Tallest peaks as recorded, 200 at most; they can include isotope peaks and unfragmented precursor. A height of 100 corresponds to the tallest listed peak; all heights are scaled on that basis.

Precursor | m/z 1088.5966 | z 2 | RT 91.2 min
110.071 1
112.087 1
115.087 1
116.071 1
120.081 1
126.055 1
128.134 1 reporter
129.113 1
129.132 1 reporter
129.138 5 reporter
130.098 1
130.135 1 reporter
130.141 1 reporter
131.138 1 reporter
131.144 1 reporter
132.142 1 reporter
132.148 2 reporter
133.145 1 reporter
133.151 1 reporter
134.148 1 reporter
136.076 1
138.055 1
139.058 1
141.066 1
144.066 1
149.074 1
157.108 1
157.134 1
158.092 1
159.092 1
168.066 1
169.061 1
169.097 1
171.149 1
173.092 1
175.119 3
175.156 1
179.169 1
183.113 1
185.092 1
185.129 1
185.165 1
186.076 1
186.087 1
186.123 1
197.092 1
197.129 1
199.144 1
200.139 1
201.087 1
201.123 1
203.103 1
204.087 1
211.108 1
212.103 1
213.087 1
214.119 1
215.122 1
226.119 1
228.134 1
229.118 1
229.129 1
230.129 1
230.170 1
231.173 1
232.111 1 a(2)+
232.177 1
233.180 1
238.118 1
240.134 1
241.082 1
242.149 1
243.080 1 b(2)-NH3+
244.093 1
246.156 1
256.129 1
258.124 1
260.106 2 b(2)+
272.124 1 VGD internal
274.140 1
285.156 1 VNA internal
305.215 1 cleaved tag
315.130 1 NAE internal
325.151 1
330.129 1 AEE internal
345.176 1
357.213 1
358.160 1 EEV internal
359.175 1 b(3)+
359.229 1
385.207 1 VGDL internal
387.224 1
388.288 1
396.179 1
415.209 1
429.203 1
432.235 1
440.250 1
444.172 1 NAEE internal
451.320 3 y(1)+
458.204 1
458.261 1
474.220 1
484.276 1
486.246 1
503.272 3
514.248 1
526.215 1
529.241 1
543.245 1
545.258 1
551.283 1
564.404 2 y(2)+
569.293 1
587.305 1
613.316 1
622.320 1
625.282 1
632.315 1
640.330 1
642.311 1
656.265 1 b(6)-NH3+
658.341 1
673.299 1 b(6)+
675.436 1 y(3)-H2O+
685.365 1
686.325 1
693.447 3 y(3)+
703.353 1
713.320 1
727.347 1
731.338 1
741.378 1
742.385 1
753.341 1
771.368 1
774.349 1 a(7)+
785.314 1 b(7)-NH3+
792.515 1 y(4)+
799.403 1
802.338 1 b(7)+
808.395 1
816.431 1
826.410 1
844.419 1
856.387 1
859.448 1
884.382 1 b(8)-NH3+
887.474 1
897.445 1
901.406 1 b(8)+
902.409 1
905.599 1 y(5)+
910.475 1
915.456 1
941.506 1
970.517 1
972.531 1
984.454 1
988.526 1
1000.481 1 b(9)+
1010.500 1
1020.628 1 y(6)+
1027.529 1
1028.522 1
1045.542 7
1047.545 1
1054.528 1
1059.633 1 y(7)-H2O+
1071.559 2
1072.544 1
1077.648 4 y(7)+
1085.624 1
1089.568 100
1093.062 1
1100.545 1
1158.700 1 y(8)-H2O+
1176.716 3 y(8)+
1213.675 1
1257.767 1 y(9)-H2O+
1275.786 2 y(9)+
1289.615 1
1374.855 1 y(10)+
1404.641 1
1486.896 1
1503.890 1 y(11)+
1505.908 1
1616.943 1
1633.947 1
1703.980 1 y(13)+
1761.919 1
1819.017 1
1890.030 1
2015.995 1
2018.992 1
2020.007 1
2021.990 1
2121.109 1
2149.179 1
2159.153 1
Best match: MQVNAEEVVVGDLVEIK(+304.21) - firm
Chemical formula: C89[13C]7H163N21[15N]2O31S
Backbone bonds with an ion: 14 of 16
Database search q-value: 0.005
Source protein: Sodium/potassium-transporting ATPase subunit alpha-3 (Atp1a3, P06687)
Residues: 168-184

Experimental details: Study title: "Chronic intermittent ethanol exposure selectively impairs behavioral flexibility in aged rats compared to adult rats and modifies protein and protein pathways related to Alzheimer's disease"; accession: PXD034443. The sample was sourced from Rattus norvegicus. The sample: material: hippocampus; time: aged (70 weeks old at start); tmt mix: ethanol gavage and water gavage rats; fraction: 13. The peptides come from proteins digested with trypsin. The mass spectrometer used for acquisition was Q Exactive HF.